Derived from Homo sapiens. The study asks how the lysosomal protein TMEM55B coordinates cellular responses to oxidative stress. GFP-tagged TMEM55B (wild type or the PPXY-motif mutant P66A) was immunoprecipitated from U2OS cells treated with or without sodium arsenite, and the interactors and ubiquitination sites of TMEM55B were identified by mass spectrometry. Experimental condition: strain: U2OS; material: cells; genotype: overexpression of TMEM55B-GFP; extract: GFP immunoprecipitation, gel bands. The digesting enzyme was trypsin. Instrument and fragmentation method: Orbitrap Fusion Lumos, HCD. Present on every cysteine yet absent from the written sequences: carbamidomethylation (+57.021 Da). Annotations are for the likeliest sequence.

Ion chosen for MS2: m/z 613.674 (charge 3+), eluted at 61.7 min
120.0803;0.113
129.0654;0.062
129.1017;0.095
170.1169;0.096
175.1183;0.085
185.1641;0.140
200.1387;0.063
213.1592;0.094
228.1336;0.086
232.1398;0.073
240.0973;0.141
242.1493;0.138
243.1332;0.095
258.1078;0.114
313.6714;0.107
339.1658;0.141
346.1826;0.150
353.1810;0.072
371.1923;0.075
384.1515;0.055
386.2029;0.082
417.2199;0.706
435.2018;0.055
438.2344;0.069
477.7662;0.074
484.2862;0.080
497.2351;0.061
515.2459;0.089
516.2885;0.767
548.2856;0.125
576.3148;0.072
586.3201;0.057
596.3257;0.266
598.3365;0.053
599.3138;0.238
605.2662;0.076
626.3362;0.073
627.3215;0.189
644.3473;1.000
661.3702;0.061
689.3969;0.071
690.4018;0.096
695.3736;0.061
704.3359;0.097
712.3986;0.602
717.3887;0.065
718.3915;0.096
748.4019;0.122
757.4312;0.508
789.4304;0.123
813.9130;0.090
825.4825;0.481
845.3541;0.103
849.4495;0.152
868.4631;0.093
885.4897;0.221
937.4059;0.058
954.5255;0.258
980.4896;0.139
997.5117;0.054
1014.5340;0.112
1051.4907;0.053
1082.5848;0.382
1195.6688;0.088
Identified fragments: 120.0803 -> b(2)-H2O++; 175.1183 -> y(1)+; 200.1387 -> NL-CO internal; 228.1336 -> NL internal; 232.1398 -> y(2)+; 240.0973 -> EQ-H2O internal; 242.1493 -> QL internal; 243.1332 -> LE internal; 258.1078 -> EQ internal; 346.1826 -> y(3)+; 353.1810 -> LEQ-H2O internal; 371.1923 -> LEQ internal; 417.2199 -> y(4)+; 477.7662 -> b(8)++; 484.2862 -> b(4)+; 516.2885 -> y(5)+; 598.3365 -> b(10)++; 599.3138 -> b(5)+; 627.3215 -> y(6)-NH3+; 644.3473 -> y(6)+; 695.3736 -> b(6)-NH3+; 712.3986 -> b(6)+; 757.4312 -> y(7)+; 825.4825 -> b(7)+; 868.4631 -> y(8)-NH3+; 885.4897 -> y(8)+; 954.5255 -> b(8)+; 997.5117 -> y(9)-NH3+; 1014.5340 -> y(9)+; 1082.5848 -> b(9)+; 1195.6688 -> b(10)+
Proposed peptides: {"KQNLDLLEQLQVANGR": "99%"}
PTMs: none | Formula: C78H135N25O26 | Calculated monoisotopic mass: 1838.0010 Da | Protein: TBC1 domain family member 1 (TBC1D1, Q86TI0) | Protein positions: 1092-1107 | Measured neutral mass: 1838.000 Da | Order not fixed by the main ion series: K1-L4